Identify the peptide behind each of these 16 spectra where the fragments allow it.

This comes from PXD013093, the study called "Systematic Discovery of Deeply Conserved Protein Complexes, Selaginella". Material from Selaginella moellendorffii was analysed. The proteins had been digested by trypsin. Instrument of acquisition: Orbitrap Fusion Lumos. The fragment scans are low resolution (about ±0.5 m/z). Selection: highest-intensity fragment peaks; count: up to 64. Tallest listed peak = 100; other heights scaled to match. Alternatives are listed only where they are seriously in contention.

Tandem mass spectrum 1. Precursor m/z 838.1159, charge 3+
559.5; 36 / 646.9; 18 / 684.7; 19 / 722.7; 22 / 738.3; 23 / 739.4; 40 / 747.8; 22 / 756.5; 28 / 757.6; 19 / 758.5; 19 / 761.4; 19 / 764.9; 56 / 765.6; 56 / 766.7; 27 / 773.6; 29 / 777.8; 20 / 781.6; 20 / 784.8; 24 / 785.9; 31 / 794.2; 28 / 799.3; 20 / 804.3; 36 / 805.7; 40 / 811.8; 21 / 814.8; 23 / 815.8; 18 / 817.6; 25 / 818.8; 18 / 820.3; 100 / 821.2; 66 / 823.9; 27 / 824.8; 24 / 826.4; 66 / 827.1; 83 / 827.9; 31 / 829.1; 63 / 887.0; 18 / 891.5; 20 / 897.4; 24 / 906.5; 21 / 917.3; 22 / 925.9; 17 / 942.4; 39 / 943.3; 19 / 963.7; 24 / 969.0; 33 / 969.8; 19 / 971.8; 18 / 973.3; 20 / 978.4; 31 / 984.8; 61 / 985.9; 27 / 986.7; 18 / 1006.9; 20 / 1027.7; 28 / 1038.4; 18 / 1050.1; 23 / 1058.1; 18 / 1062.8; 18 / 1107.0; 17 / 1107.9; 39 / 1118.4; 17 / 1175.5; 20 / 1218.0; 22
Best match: NPADTIIVTGFIANTPDNVPTTLK 90%
Chemical formula: C112H182N28O37 | Intensity explained: 6%
Interpreted peaks: y5 = 559.5 | y20^2 = 1058.1 | b15^2 = 764.9

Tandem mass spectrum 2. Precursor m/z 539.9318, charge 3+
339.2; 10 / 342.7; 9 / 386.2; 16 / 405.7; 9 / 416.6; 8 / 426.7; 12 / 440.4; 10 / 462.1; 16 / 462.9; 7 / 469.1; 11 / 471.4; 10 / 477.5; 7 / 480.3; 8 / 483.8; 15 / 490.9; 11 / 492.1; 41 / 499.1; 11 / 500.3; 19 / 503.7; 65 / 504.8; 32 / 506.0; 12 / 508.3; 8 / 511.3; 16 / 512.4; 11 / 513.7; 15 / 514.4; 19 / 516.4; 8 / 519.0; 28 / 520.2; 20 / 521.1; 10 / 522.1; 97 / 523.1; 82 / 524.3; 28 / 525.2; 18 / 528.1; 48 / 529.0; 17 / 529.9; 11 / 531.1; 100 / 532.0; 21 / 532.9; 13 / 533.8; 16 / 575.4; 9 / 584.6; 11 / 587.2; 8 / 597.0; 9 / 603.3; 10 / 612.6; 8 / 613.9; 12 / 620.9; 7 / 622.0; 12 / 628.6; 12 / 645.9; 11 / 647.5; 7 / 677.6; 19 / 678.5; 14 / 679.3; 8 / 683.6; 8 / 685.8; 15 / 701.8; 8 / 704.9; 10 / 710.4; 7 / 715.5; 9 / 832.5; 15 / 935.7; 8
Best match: RGDVVGVSGNPGM(+15.99)SNR 90%
Chemical formula: C63H108N24O24S | Intensity explained: 2%
Interpreted peaks: b10^2 = 471.4 | b13^2 +PGM(+15.99) = 622.0

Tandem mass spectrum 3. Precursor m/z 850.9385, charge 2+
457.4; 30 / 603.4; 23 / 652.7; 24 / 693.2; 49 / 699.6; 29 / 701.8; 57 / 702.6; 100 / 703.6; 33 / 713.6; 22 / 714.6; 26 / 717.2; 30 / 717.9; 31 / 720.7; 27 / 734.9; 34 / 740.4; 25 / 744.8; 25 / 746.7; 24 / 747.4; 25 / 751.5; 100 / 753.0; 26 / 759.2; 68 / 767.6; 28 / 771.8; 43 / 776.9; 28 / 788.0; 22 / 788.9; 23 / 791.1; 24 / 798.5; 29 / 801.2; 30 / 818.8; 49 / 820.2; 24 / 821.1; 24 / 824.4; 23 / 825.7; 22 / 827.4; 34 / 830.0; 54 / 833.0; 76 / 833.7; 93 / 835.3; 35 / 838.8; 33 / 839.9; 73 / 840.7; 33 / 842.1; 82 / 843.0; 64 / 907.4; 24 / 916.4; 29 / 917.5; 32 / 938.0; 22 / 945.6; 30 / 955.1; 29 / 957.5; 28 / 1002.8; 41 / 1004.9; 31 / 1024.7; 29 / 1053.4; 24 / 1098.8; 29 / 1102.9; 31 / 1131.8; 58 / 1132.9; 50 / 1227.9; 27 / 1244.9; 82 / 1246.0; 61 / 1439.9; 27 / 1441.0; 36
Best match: DELVLEGNDIELVSR 90%
Chemical formula: C72H121N19O28 | Intensity explained: 23%
Interpreted peaks: y5 = 603.4 | y8 +NDI = 945.6 | y9 +G = 1002.8 | y10 +E = 1131.8 | y11 +L = 1244.9 | b4 = 457.4 | b6 +LE = 699.6 | b10 = 1098.8 | b13 +ELV = 1439.9 | b11 or y11-17 = 1227.9 | p-18^2 = 842.1 | y10+i = 1132.9 | y11+i = 1246.0

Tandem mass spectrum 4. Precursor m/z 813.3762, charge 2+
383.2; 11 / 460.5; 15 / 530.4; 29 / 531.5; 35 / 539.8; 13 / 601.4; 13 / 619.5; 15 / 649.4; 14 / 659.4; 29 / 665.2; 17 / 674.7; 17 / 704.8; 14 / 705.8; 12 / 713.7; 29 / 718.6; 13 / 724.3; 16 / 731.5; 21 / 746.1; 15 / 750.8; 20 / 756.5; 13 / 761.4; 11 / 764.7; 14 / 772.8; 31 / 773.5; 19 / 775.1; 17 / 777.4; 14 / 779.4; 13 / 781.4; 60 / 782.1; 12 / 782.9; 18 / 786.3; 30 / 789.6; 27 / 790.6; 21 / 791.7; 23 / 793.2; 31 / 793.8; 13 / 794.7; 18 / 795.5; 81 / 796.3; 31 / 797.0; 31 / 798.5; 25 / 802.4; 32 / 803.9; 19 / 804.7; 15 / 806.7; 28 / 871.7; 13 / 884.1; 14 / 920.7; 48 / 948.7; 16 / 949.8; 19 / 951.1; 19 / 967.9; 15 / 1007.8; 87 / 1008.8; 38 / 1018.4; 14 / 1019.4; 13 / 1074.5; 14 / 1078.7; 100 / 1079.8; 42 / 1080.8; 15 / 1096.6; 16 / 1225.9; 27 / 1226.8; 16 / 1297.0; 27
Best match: EAEAM(+15.99)ASNFQAELAK 99%
Chemical formula: C68H108N18O26S | Intensity explained: 39%
Interpreted peaks: y4 = 460.5 | y5 +A = 531.5 | y7 +FQ = 806.7 | y8 +N = 920.7 | y9 +S = 1007.8 | y10 +A = 1078.7 | y11 +M(+15.99) = 1225.9 | y12 +A = 1297.0 | y13^2 +E = 713.7 | b6 = 619.5 | y7-17 = 789.6 | b5-18 = 530.4 | b6-18 = 601.4 | b8-18 = 802.4 | y9+i = 1008.8 | y10+i = 1079.8 | y11+i = 1226.8

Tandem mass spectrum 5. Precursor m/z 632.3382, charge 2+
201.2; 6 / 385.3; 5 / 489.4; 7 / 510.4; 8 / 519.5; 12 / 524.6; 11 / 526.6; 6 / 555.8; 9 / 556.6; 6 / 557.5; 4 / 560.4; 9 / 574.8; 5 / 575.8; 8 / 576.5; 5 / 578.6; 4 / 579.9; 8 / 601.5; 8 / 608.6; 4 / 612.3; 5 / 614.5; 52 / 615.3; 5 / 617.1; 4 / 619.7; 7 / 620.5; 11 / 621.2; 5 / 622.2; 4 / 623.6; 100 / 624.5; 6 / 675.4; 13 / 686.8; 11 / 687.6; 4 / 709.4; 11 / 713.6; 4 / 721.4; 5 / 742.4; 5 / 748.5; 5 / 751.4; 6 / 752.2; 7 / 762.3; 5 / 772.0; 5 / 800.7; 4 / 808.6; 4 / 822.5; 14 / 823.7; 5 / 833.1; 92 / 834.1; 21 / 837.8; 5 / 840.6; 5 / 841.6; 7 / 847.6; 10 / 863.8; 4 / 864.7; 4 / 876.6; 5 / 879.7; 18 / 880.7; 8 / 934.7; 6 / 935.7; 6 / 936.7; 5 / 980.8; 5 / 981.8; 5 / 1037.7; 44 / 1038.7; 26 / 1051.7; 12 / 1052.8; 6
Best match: ILGTGFDASLGGR 99%
Chemical formula: C55H90N16O18 | Intensity explained: 38%
Interpreted peaks: y5 = 489.4 | y6 +A = 560.4 | y7 +D = 675.4 | y8 +F = 822.5 | y9 +G = 879.7 | y11 +GT = 1037.7 | y11^2 = 519.5 | y12^2 +L = 575.8 | b4 = 385.3 | y11-18^2 = 510.4 | p-18^2 = 623.6 | y8+i = 823.7 | y9+i = 880.7 | y11+i = 1038.7

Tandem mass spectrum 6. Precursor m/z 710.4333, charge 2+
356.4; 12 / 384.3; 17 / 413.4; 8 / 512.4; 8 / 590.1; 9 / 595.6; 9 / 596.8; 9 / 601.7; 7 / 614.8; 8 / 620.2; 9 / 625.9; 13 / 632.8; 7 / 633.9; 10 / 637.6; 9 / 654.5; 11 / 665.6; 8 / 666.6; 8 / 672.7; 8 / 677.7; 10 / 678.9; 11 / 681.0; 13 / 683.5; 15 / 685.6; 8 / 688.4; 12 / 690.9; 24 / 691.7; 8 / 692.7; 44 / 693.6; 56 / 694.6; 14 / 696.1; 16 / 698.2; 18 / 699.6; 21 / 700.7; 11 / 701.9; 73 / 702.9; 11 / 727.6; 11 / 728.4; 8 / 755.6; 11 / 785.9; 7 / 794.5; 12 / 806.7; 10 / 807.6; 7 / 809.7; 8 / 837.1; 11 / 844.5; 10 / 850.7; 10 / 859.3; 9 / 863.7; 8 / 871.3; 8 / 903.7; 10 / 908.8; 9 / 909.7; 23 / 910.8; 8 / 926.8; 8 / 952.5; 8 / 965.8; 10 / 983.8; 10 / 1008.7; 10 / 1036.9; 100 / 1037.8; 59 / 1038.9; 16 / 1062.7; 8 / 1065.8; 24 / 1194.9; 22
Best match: VANVPLVLGIEAPK 90%
Chemical formula: C66H114N16O18 | Intensity explained: 37%
Interpreted peaks: y7 = 727.6 | y10 +PLV = 1036.9 | b4 = 384.3 | b7 +PLV = 693.6 | b8 +L = 806.7 | b9 +G = 863.7 | a4 = 356.4 | a7 = 665.6 | p-18^2 = 701.9 | b7+i = 694.6 | y10+i = 1037.8

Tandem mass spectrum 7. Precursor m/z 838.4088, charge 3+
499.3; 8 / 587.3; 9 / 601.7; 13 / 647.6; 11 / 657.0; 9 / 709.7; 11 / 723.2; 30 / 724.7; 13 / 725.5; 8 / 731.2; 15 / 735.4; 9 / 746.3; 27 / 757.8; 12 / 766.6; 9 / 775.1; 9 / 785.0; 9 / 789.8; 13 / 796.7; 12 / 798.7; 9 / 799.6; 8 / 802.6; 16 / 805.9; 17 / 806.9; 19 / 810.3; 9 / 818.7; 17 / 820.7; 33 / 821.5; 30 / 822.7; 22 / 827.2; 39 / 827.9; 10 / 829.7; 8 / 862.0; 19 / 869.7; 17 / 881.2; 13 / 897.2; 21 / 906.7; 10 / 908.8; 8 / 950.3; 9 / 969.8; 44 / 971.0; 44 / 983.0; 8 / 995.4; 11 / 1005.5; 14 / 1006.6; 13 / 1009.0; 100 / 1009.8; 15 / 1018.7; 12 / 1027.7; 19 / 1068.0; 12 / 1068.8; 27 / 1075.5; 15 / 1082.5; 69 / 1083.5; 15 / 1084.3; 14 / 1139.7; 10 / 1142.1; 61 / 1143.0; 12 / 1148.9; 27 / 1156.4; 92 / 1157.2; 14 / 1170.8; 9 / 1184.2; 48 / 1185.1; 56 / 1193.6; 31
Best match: FAELDAEQRPFRPEEAEFFGK 99%
Chemical formula: C115H165N29O35 | Intensity explained: 22%
Interpreted peaks: y7 = 827.2 | y14^2 = 869.7 | y16^2 +AE = 969.8 | b12^2 = 731.2 | b15^2 +PEE = 908.8 | b17^2 +AE = 1009.0 | b18^2 +F = 1082.5

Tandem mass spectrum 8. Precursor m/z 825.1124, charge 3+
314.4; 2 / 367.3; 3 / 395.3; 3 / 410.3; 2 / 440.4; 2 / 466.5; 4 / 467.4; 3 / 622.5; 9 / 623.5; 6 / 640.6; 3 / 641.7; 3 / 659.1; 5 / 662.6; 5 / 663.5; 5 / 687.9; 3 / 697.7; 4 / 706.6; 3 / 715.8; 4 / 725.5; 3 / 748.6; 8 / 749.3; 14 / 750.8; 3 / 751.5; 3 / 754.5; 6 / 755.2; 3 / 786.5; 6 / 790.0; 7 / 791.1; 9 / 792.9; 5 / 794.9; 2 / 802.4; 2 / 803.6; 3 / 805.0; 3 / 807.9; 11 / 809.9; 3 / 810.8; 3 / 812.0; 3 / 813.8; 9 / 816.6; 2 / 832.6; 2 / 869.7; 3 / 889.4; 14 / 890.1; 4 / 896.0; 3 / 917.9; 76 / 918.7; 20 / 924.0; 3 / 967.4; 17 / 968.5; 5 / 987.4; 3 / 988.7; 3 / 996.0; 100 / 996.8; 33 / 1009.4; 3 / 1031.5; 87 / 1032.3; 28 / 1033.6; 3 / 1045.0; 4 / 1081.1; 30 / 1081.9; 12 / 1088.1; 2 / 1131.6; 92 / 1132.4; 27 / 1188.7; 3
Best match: VLTVAGVGIYALANSLYNVDAGHR 99%
Chemical formula: C111H177N31O33 | Intensity explained: 59%
Interpreted peaks: y10 = 1131.6 | y15^2 = 832.6 | y16^2 +I = 889.4 | y17^2 +G = 917.9 | y18^2 +V = 967.4 | y19^2 +G = 996.0 | y20^2 +A = 1031.5 | y21^2 +V = 1081.1 | b3 +VLT = 314.4 | b4-18 = 395.3 | y10+i = 1132.4

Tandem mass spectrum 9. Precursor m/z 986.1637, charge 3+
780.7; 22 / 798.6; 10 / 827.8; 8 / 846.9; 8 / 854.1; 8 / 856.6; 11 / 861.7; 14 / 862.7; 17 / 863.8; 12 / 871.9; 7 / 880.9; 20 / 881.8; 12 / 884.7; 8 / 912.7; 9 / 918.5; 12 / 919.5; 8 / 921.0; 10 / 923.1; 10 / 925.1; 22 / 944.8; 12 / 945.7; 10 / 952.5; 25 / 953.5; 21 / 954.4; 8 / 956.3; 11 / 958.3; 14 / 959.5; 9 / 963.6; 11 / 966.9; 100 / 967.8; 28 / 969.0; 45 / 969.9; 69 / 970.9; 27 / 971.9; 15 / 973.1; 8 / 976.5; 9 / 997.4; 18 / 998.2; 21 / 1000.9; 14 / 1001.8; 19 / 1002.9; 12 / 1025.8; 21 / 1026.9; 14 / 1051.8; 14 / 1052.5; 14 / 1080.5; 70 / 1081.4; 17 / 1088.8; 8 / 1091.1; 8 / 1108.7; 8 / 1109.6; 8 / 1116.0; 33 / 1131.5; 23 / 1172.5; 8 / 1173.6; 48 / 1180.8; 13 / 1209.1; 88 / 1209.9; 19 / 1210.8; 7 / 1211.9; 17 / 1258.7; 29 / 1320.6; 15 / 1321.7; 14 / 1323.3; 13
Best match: LAQEVADAGGLPQFPDHGGLVALYNFEK 90%
Chemical formula: C135H202N34O41 | Intensity explained: 31%
Interpreted peaks: y14^2 = 780.7 | y15^2 +F = 854.1 | y17^2 +PQ = 966.9 | y19^2 +GL = 1051.8 | y20^2 +G = 1080.5 | y21^2 +A = 1116.0 | y22^2 +D = 1173.6 | y23^2 +A = 1209.1

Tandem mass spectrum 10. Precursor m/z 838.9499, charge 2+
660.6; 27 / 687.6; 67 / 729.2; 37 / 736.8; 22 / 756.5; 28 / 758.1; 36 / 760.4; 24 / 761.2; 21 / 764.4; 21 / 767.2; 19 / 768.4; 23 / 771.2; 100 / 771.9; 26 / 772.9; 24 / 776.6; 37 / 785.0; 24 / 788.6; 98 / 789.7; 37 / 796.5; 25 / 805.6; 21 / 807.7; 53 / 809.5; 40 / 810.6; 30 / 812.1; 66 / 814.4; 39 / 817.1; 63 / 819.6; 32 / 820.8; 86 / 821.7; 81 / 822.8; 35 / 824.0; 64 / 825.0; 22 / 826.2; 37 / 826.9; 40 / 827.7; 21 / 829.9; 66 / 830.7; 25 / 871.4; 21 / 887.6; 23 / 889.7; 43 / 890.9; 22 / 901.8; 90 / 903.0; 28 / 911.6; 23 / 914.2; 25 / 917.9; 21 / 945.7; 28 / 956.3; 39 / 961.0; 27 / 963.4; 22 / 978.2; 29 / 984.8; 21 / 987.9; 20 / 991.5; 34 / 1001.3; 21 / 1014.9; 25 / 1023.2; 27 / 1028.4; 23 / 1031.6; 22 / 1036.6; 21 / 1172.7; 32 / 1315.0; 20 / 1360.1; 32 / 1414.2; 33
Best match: M(+15.99)GIEDTLITSLQALR 90%
Chemical formula: C71H125N19O25S | Intensity explained: 22%
Interpreted peaks: y6 = 687.6 | y7 +T = 788.6 | y8 +I = 901.8 | y9 +L = 1014.9 | b7 = 776.6 | b8 +I = 889.7 | p-18^2 = 829.9 | y7+i = 789.7 | b8+i = 890.9 | y8+i = 903.0

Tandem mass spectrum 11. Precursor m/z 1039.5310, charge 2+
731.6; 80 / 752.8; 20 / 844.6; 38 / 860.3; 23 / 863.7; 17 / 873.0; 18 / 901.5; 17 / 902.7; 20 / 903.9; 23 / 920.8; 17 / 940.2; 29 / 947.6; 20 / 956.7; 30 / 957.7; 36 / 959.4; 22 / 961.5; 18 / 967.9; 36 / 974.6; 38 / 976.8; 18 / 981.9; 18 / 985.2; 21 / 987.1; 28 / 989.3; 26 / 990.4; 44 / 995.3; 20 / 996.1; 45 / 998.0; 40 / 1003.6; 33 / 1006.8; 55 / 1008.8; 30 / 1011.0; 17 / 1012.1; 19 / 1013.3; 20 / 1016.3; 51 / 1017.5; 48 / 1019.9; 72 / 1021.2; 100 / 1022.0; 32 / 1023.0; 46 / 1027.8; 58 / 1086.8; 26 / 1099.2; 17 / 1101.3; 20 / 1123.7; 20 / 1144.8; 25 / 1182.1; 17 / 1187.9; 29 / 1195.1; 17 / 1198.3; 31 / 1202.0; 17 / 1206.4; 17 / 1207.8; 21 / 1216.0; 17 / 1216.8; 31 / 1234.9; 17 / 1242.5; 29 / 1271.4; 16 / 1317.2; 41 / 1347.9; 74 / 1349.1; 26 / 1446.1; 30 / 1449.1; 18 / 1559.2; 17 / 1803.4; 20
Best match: FKEDIETEEIIPSSEAIK 90%
Chemical formula: C92H148N20O34 | Intensity explained: 23%
Interpreted peaks: y7 = 731.6 | y8 +I = 844.6 | y9 +I = 957.7 | y10 +E = 1086.8 | y11 +E = 1216.0 | y13 +ET = 1446.1 | y14 +I = 1559.2 | b7 = 863.7 | b10 +EEI = 1234.9 | b11 +I = 1347.9 | b8-18 = 974.6 | b10-18 = 1216.8 | b11+i = 1349.1

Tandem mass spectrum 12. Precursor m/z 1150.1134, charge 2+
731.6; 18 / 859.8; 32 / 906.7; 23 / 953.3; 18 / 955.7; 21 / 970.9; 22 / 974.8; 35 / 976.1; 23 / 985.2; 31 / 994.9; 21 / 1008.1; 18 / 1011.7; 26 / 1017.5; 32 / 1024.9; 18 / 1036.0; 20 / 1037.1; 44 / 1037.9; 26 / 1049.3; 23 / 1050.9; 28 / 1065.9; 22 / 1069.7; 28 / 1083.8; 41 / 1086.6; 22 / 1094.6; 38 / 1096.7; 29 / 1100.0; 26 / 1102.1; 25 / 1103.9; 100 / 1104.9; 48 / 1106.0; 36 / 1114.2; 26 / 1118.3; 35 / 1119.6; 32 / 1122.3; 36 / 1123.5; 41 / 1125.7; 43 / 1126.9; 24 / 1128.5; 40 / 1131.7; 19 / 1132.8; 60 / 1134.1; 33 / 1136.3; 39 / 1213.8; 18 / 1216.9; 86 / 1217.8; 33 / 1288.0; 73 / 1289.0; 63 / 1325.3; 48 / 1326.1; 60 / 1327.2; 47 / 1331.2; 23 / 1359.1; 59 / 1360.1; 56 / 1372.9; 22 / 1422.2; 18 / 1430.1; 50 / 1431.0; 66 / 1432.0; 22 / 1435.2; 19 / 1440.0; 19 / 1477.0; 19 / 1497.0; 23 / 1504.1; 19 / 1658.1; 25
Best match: LQLASEDIAAALEDQSTAALLR 90%
Chemical formula: C98H167N27O36 | Intensity explained: 39%
Interpreted peaks: y7 = 731.6 | y8 +Q = 859.8 | y9 +D = 974.8 | y10 +E = 1103.9 | y11 +L = 1216.9 | y12 +A = 1288.0 | y13 +A = 1359.1 | y14 +A = 1430.1 | y16 +DI = 1658.1 | b11 = 1083.8 | b13 +LE = 1326.1 | b11-18 = 1065.9 | y10+i = 1104.9 | y11+i = 1217.8 | y12+i = 1289.0 | b13+i = 1327.2 | y13+i = 1360.1

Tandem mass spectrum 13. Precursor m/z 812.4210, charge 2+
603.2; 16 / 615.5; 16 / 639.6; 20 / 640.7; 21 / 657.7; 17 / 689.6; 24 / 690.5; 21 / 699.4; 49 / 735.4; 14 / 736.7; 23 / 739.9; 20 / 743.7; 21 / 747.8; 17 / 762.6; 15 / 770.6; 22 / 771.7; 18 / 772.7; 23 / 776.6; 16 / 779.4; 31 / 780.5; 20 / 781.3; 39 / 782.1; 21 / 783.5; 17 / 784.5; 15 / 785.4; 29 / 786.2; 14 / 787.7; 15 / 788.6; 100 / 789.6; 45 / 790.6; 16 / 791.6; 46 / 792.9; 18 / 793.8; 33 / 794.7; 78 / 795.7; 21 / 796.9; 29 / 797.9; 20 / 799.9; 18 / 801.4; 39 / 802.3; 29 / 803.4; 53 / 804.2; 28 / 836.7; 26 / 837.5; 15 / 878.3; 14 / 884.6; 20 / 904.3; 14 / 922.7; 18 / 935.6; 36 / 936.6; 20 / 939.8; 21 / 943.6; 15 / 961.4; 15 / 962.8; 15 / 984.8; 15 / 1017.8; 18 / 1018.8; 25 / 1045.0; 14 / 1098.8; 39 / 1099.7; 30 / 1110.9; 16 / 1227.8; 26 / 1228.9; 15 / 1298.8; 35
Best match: LLVAEYM(+15.99)PNDTLTK 90%
Chemical formula: C72H118N16O24S | Intensity explained: 33%
Interpreted peaks: y7 = 788.6 | y8 +M(+15.99) = 935.6 | y9 +Y = 1098.8 | y10 +E = 1227.8 | y11 +A = 1298.8 | y12^2 +V = 699.4 | b6 = 689.6 | b7 +M(+15.99) = 836.7 | y7-18 = 770.6 | p-18^2 = 803.4 | y7+i = 789.6 | b7+i = 837.5 | y8+i = 936.6 | y9+i = 1099.7 | y10+i = 1228.9

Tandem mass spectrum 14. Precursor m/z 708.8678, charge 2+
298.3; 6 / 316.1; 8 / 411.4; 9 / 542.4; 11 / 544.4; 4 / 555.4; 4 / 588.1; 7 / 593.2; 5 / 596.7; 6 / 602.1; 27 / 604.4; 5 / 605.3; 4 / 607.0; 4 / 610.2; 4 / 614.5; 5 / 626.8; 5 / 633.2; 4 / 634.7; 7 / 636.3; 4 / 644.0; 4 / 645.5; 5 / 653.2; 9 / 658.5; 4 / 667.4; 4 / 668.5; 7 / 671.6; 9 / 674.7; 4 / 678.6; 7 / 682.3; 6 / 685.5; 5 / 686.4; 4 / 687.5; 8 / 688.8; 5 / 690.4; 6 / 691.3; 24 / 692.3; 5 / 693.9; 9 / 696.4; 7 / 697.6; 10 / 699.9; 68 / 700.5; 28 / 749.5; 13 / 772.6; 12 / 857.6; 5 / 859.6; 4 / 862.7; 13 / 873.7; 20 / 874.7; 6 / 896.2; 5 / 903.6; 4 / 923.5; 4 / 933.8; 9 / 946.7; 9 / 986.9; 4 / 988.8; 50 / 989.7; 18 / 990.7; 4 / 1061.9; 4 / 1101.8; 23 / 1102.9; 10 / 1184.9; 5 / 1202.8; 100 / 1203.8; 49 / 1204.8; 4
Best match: TITIDTTEFTFK 99%
Chemical formula: C65H101N13O22 | Intensity explained: 59%
Interpreted peaks: y4 = 542.4 | y5 +E = 671.6 | y6 +T = 772.6 | y7 +T = 873.7 | y8 +D = 988.8 | y9 +I = 1101.8 | y10 +T = 1202.8 | y10^2 = 602.1 | b5 = 544.4 | b6 +T = 645.5 | y10-18 = 1184.9 | b3-18 = 298.3 | b4-18 = 411.4 | b8-18 = 857.6 | p-18^2 = 699.9 | y7+i = 874.7 | y8+i = 989.7 | y9+i = 1102.9 | y10+i = 1203.8

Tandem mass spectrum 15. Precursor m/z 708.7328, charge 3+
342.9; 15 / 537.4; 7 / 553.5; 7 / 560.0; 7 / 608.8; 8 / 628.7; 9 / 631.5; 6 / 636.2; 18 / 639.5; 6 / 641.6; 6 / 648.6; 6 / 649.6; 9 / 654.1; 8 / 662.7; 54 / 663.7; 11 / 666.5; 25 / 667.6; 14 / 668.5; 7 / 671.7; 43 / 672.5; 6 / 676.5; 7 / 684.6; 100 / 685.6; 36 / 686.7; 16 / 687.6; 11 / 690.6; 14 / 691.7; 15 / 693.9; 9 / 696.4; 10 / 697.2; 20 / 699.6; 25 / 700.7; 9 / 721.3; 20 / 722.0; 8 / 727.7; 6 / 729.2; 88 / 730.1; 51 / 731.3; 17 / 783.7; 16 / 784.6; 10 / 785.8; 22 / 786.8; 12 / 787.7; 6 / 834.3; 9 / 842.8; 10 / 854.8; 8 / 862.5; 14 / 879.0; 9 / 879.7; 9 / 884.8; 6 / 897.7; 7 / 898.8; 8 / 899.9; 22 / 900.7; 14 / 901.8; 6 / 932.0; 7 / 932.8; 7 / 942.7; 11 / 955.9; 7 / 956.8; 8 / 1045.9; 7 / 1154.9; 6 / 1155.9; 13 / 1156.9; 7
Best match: GDVSVLRPTLMTAVPAILDR 90%
Chemical formula: C93H162N26O28S | Intensity explained: 35%
Interpreted peaks: y6 = 684.6 | y6^2 = 342.9 | y7 +V = 783.7 | y13^2 = 699.6 | y15^2 +LR = 834.3 | b12^2 = 636.2 | b13^2 +A = 671.7 | b14^2 +V = 721.3 | b13-18^2 = 662.7 | y6+i = 685.6 | y7+i = 784.6

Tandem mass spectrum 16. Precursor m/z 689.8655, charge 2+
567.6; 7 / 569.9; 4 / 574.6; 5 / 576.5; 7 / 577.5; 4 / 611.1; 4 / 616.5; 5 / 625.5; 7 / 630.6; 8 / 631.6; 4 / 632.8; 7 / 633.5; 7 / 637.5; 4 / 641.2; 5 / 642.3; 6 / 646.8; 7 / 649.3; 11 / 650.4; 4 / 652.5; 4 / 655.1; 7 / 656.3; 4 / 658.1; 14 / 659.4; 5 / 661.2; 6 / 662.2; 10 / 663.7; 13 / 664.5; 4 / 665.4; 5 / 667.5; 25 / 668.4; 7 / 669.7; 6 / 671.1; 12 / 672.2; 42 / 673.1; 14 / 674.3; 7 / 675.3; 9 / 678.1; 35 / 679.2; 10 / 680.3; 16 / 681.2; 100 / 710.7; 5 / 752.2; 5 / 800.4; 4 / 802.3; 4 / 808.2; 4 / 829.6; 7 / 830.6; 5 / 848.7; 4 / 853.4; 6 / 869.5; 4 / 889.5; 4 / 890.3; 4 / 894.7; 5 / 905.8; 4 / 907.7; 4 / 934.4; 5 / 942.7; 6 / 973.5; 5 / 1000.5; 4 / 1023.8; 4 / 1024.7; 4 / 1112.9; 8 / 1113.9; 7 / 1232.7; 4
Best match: LNQETM(+15.99)TAILTK 70%
Interpreted peaks: b11 = 1232.7 | b9-18 = 1000.5 | p-18^2 = 681.2